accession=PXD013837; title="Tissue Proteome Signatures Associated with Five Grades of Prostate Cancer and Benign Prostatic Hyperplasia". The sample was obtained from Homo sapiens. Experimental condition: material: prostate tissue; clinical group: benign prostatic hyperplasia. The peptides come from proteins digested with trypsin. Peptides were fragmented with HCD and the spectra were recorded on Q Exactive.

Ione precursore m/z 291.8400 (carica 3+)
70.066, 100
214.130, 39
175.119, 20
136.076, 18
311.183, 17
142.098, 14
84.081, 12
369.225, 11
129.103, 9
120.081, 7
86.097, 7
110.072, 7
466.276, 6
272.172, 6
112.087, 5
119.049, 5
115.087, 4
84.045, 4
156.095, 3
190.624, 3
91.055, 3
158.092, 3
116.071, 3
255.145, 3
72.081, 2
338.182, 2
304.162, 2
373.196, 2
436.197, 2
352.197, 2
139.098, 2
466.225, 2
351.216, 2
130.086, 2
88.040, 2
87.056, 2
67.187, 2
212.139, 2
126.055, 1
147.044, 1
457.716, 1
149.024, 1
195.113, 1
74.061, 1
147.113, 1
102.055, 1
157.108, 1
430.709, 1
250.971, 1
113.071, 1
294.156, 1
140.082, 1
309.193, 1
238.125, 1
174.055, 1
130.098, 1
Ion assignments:
- Imm-P, 70.066
- Imm-R-17, 112.087
- b(3)(2+), 156.095
- y(1)-18, 157.108
- y(1)-17, 158.092
- y(1), 175.119
- int PP, 195.113
- b(2), 214.130
- y(2)-17, 255.145
- y(2), 272.172
- b(3)-17, 294.156
- b(3), 311.183
- y(3)-18, 351.216
- y(3)-17, 352.197
- y(3), 369.225
- y(4), 466.276
Putative IDs:
#1 RGPPPPPR	99%
Modifications: none; Molecular formula: C39H64N14O9; Calculated monoisotopic mass: 872.4981 Da; Matched intensity: 62%; Precursor neutral mass: 872.498 Da